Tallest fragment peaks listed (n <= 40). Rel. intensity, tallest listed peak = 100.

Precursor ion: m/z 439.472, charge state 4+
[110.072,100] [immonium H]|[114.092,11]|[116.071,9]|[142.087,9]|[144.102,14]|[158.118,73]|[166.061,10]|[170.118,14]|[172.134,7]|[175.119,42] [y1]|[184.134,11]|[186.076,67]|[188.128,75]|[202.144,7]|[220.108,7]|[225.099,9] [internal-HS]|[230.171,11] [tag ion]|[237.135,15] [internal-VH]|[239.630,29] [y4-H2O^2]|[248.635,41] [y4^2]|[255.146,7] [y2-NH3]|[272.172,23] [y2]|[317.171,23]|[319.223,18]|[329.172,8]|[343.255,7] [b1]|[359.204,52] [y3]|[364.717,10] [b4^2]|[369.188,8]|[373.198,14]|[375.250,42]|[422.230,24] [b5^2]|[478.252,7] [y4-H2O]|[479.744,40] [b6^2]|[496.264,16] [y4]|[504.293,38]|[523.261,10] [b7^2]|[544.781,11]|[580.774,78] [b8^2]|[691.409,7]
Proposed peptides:
1) [TMT6plex]-LNRDDDSDVHSPR (prob. 99%)
Modified residues: a TMT 6/10/11-plex tag on the N-terminus
Molecular formula: C68[13C]4H116N23[15N]O27
Explained intensity: 52%
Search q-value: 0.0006
Protein: Sorbin and SH3 domain-containing protein 1 (Sorbs1, Q62417)
Protein positions: 240-252
Organism: Mus musculus

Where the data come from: The sample comes from Mus musculus. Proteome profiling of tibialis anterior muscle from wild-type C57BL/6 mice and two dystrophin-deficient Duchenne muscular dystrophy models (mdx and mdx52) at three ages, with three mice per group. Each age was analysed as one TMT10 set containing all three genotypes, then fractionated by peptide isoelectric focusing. Conditions of this sample: strain: C57BL/6 background; material: tibialis anterior muscle; health: mixed: healthy and Duchenne muscular dystrophy models; time: 16 weeks of age; multiplexed genotypes: wild type, mdx, mdx52 (3 mice each); fraction: IEF fraction 48. Enzyme: trypsin. Acquisition details: instrument Q Exactive, fragmentation HCD.